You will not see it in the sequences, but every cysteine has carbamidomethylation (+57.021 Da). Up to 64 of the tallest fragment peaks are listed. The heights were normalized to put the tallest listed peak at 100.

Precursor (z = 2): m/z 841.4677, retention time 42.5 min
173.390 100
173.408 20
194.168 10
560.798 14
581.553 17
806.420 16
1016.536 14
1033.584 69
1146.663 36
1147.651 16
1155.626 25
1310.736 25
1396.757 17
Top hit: TALSYIGQTAILQFR
Match confidence: 0.60
Precursor neutral mass: 1680.921 Da
Assigned peaks: 1033.58 y(9) | 1146.66 y(10) | 1396.76 y(12) | 1016.54 y(9)-NH3

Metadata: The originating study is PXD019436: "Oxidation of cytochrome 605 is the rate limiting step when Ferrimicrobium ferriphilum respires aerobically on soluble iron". Organism(s): Ferrimicrobium acidiphilum DSM 19497. Conditions of this sample: run type: fraction series; strain: DSM 19497; material: cells; fraction: basic reverse phase fraction 04. The digesting enzyme was trypsin. Setup: Orbitrap Fusion, HCD.